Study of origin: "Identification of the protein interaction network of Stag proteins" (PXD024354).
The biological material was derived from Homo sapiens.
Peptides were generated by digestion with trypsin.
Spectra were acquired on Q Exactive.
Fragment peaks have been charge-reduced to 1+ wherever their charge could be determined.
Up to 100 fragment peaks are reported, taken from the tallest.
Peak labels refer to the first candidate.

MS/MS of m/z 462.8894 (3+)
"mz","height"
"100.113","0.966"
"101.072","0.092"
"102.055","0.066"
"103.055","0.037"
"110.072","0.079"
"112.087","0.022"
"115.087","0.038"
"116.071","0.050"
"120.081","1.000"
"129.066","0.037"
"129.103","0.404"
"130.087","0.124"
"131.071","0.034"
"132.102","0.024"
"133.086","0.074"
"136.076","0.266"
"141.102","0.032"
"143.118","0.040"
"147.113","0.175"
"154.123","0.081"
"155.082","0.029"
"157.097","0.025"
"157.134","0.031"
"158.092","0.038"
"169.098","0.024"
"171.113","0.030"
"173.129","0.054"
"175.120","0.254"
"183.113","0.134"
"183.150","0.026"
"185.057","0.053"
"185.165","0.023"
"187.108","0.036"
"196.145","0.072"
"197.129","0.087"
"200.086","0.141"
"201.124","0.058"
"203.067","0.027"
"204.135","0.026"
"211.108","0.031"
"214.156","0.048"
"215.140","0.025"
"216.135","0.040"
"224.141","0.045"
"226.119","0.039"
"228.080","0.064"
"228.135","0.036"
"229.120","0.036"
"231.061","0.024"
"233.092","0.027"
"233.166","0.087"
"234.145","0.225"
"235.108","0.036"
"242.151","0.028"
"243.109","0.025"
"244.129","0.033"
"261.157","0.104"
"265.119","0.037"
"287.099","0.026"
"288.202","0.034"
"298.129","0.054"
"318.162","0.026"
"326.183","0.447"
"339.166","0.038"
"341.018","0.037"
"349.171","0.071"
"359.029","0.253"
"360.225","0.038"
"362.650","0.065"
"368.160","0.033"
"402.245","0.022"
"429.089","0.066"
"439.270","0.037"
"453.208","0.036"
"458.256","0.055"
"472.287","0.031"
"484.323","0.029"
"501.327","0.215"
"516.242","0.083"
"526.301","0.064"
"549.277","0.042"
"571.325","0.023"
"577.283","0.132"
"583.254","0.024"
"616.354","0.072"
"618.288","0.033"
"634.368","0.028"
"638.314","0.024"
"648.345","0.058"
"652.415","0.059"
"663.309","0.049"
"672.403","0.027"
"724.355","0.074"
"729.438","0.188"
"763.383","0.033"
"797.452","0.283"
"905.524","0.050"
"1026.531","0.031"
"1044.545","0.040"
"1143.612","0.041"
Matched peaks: imm F (120.081) | y1-H2O (129.103) | y1-NH3 (130.087) | y1 (147.113) | y2-H2O (216.135) | y2 (234.145) | int(GND) (287.099) | y3 (349.171) | b5 (516.242) | y5 (577.283) | b6 (663.309) | y6 (724.355)
Proposed peptide: TKGNDFFIDDSK
ID confidence: secure
Modified residues: none | Error: +0.0 ppm | Explained intensity: 27% | Backbone bonds with an ion: 6 of 11 | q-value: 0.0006 | Taxon: Homo sapiens | Precursor neutral mass: 1385.646 Da | Residues whose order the peaks leave open: T1-D5, I8-D9